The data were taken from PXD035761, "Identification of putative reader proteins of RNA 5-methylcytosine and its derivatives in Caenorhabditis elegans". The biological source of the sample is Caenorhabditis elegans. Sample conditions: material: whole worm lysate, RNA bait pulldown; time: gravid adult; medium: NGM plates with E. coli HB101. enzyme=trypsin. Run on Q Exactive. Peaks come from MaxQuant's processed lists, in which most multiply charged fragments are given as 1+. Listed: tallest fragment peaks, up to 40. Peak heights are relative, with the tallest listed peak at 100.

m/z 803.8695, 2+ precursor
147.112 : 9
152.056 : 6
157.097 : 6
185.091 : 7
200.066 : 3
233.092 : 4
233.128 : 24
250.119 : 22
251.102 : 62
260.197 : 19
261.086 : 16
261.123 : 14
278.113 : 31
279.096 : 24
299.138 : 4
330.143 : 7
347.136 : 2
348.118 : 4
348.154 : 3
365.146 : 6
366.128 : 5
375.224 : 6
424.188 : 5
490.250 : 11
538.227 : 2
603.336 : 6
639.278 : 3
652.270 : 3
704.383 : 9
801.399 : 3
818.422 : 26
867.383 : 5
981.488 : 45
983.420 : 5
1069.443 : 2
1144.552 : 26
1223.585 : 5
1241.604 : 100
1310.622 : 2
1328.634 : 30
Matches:
  NYSPYYNTIDDLK as its M+1 isotope - highly likely
Ions assigned:
147.112 : 9 <y1>
152.056 : 6 <?>
157.097 : 6 <internal SP-CO>
185.091 : 7 <internal SP>
200.066 : 3 <?>
233.092 : 4 <internal YS-H2O>
233.128 : 24 <internal PY-CO>
250.119 : 22 <a2>
251.102 : 62 <internal YS>
260.197 : 19 <y2>
261.086 : 16 <b2-NH3>
261.123 : 14 <internal PY>
278.113 : 31 <b2>
279.096 : 24 <?>
299.138 : 4 <?>
330.143 : 7 <internal YSP-H2O>
347.136 : 2 <b3-H2O>
348.118 : 4 <b3-NH3>
348.154 : 3 <internal YSP>
365.146 : 6 <b3>
366.128 : 5 <?>
375.224 : 6 <y3>
424.188 : 5 <internal PYY>
490.250 : 11 <y4>
538.227 : 2 <internal PYYN>
603.336 : 6 <y5>
639.278 : 3 <internal PYYNT>
652.270 : 3 <?>
704.383 : 9 <y6>
801.399 : 3 <y7-NH3>
818.422 : 26 <y7>
867.383 : 5 <?>
981.488 : 45 <y8>
983.420 : 5 <?>
1069.443 : 2 <?>
1144.552 : 26 <y9>
1223.585 : 5 <y10-H2O>
1241.604 : 100 <y10>
1310.622 : 2 <y11-H2O>
1328.634 : 30 <y11>